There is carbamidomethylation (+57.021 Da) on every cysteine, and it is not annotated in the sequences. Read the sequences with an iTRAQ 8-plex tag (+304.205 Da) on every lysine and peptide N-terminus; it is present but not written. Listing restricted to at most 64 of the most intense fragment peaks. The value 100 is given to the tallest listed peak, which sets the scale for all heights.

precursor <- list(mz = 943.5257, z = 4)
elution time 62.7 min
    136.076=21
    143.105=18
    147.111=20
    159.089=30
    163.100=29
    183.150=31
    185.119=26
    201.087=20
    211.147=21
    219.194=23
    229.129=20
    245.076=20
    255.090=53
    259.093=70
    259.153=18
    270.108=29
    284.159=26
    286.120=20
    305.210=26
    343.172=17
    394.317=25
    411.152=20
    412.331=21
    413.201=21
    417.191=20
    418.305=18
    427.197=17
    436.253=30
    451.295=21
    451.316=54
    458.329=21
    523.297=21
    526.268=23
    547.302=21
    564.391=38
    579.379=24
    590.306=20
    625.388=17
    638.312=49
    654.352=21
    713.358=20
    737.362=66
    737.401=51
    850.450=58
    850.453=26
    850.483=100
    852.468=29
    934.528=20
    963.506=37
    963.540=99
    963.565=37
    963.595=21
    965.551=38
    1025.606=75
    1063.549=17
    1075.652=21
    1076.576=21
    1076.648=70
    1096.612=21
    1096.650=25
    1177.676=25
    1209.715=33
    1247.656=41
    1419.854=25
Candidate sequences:
* MSDVLLLTSDEAESLTGLGDPILAGQEFLK	90%
Modifications: only the fixed ones | Molecular formula: C153[13C]14H276N38[15N]2O55S | Theoretical neutral mass: 3770.0161 Da | Precursor error: +15.3 ppm | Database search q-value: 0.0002 | Order taken from the database: S2-D3, V4-L5, S9-D20, P21-I22, G25-F28
Interpreted peaks: 963.540 is b6, 1025.606 is y6, 1076.648 is b7, 451.316 is y1, 638.312 is b3, 564.391 is y2, 1209.715 is y8, 436.253 is b1, 270.108 is int. GDP, 305.210 is whole tag, 850.453 is b5, 1177.676 is b8, 1419.854 is y10, 1096.612 is y7

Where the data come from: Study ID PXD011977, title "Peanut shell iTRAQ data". Taxon: Arachis hypogaea. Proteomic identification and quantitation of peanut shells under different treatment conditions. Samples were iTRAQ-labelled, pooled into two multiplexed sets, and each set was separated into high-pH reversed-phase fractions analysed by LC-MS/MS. The protease here was trypsin. Spectra were acquired on TripleTOF 5600.